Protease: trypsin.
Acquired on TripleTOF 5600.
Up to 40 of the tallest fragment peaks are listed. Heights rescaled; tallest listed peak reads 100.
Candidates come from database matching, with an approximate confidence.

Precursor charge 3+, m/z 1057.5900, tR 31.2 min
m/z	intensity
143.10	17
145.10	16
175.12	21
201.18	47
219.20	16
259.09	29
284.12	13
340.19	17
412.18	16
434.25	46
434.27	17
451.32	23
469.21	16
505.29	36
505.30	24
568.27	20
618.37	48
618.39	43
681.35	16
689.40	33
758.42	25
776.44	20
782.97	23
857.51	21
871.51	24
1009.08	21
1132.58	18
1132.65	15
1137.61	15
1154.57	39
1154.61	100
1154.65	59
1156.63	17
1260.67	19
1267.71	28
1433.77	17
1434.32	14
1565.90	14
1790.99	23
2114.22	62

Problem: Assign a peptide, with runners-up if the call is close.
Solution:
  [iTRAQ8plex]-EALASVEQK[iTRAQ8plex]PEIIPGEQGVIEVAR	0.99

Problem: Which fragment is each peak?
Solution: 175.12 = y1+, 284.12 = int. PGE, 340.19 = int. PEI, 412.18 = int. PGEQ, 434.25 = b1+, 469.21 = int. PGEQG, 505.29 = b2+, 568.27 = int. PGEQGV, 618.37 = b3+, 689.40 = b4+, 758.42 = b5-H2O+, 776.44 = b5+, 782.97 = b9++, 857.51 = b6-H2O+, 871.51 = y8+, 1009.08 = b13++, 1132.65 = b8+, 1137.61 = y11-NH3+, 1154.61 = y11+, 1267.71 = y12+, 1790.99 = b11+, 2114.22 = b14+

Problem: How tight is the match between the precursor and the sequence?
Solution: The calculated m/z comes out at 1057.6009, for an error of -10.3 ppm.